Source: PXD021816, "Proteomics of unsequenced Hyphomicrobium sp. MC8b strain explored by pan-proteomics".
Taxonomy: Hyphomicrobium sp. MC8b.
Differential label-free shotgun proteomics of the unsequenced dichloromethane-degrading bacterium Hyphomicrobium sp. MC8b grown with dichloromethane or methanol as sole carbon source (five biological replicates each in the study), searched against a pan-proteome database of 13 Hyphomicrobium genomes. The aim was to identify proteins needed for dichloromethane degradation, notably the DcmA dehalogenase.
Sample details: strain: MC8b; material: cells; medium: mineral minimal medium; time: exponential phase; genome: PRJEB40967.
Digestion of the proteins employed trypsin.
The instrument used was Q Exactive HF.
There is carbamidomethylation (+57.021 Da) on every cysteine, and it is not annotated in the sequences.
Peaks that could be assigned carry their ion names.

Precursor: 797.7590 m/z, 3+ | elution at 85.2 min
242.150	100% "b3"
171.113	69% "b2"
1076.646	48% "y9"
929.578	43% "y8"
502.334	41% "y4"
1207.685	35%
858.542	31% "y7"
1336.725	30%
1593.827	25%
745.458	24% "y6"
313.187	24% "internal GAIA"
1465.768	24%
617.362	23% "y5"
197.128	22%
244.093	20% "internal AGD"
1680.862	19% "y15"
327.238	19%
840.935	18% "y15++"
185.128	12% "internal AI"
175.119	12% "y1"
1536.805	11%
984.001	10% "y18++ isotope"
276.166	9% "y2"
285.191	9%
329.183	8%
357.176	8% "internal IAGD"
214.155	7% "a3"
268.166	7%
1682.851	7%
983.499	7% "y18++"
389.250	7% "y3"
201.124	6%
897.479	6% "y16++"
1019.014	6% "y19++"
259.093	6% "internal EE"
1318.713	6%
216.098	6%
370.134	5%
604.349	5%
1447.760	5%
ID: IGAIAGDLAGAEEM[Oxidation]FALKDLLTR
Est. probability: 0.99
Modifications: oxidation on M14
Calculated mass: 2390.2515 Da
Precursor error: +1.5 ppm
Bond coverage: 15 of 22
Measured neutral mass: 2390.255 Da